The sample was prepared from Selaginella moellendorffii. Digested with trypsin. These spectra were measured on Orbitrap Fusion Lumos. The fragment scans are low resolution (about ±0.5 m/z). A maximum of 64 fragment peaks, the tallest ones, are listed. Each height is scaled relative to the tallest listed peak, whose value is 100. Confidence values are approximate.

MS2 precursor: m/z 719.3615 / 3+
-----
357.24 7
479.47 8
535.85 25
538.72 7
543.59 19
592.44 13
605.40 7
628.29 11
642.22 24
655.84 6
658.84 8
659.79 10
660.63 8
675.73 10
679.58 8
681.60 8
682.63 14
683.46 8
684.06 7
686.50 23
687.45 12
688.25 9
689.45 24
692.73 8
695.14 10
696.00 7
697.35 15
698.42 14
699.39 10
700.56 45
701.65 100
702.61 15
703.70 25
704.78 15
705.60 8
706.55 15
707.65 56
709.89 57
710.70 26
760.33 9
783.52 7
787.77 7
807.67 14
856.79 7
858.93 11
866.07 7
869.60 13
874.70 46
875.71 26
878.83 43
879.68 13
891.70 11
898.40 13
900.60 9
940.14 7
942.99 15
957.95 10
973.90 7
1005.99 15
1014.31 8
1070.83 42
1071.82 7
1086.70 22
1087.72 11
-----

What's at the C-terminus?
Lysine (K)

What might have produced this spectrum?
SGQKPSKDEEPVSEDVSPLK
Probability correct: 99%

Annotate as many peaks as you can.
[(479.47, "b_9++"), (543.59, "y_5+"), (592.44, "b_11++"), (642.22, "b_12++"), (787.77, "y_7+"), (807.67, "b_15++"), (874.70, "y_8+"), (875.71, "y_8+ isotope"), (878.83, "y_16++"), (900.60, "b_17++"), (940.14, "b_18-H2O++"), (973.90, "y_9+"), (1070.83, "y_10+"), (1071.82, "y_10+ isotope"), (1086.70, "b_10+"), (1087.72, "b_10+ isotope")]

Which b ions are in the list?
b9, b10, b11, b12, b15 and b17.

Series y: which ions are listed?
y5, y7, y8, y9, y10 and y16.

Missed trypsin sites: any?
Cleavage did not occur after K7; the total is 1.

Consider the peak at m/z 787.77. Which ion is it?
Ion y_7+ is the peak at m/z 787.77: the last 7 residues (EDVSPLK), charge 1+.